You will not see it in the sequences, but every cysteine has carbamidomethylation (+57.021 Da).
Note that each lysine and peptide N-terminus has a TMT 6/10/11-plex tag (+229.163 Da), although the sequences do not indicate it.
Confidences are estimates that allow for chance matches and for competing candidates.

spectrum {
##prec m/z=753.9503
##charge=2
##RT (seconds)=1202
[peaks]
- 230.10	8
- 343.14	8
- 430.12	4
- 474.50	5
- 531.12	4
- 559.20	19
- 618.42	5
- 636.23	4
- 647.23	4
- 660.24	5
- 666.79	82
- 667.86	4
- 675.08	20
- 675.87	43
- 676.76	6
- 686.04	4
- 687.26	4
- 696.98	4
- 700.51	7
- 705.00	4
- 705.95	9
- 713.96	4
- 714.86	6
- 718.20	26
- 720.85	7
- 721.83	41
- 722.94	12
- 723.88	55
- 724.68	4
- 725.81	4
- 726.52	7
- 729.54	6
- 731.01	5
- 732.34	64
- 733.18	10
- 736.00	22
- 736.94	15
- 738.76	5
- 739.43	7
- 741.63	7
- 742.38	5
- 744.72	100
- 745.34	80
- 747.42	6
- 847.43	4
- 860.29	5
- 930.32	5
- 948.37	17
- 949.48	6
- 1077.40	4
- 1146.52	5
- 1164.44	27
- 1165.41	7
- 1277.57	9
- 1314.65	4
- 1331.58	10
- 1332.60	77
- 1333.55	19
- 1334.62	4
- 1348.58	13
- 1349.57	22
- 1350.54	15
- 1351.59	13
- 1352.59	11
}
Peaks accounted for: y3 +KDR at 647.23; y5 +SI at 847.43; y6 +T at 948.37; y7 +E at 1077.40; y8 +S at 1164.44; b1 +L at 343.14; b2 +S at 430.12; b3 +E at 559.20; b4 +T at 660.24; b5 +S at 747.42; b6 +I at 860.29; b8 +KD at 1332.60; b8^2 at 666.79; y4-18 at 742.38; y6-18 at 930.32; y8-18 at 1146.52; b8-18 at 1314.65; a3 at 531.12; parent-18^2 at 744.72; y6 isotope at 949.48; y8 isotope at 1165.41; b8 isotope at 1333.55
First choice: LSETSIKDR
Confidence in the match: 0.99
Chemical formula: C59[13C]8H117N15[15N]2O21 | Theoretical neutral mass: 1505.8819 Da | Error: +2.7 ppm | Explained intensity: 41% | Backbone bonds with an ion: 7 of 8 | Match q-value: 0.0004 | Protein match: LIM domain and actin-binding protein 1 (LIMA1, Q9UHB6) | Residues: 262-270 | Organism: Homo sapiens | Residues the ladder does not order: K7-D8

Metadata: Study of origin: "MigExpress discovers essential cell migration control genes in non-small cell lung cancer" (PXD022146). Material from Homo sapiens was analysed. The proteins were cleaved with trypsin. Data were collected with CID fragmentation on Orbitrap Fusion Lumos. Fragment m/z values are accurate only to about 0.5.